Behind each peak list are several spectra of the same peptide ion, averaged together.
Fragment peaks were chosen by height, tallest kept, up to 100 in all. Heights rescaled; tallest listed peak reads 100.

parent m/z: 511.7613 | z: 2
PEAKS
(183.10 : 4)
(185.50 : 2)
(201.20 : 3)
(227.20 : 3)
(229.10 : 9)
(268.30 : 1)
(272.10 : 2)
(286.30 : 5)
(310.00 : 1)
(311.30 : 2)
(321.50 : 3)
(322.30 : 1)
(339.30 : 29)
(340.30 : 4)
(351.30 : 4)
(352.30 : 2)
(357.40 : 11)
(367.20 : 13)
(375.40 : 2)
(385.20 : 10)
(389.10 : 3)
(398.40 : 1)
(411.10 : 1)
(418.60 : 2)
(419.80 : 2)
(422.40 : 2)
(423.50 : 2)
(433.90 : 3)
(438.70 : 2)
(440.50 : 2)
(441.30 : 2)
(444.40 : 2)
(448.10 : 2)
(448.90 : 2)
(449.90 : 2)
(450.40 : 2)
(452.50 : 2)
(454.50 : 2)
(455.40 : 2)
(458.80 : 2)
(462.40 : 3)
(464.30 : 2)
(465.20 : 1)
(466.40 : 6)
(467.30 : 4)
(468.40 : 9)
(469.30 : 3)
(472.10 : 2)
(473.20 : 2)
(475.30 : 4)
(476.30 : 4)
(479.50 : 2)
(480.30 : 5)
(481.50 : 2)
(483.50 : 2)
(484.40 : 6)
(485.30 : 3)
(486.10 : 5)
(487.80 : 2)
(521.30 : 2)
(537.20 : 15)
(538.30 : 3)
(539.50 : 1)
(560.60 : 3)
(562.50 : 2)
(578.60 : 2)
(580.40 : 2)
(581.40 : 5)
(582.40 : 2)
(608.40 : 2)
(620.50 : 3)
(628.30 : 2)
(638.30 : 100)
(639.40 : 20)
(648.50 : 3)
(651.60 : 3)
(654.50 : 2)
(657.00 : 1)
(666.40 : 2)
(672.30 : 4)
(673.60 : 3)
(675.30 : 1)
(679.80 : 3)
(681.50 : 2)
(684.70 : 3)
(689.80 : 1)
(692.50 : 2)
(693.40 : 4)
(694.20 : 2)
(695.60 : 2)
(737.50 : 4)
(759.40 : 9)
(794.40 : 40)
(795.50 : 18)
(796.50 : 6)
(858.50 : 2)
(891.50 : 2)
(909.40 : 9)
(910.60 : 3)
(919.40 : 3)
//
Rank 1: LDGVTADGFK, probability 0.99
Modifications: none; Protein's organism: Schizosaccharomyces pombe; Order taken from the database: G3-V4, A6-D7, G8-K10
Matched peaks: 351.30 (y3), 537.20 (y5), 638.30 (y6), 794.40 (y8), 909.40 (y9), 229.10 (b2), 385.20 (b4), 672.30 (b7), 367.20 (b4-H2O), 201.20 (a2), 538.30 (y5 isotope), 639.40 (y6 isotope), 795.50 (y8 isotope), 910.60 (y9 isotope)

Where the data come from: In terms of species, the sample is from Schizosaccharomyces pombe. Peptides were fragmented with CID. Fragment m/z values are accurate only to about 0.5.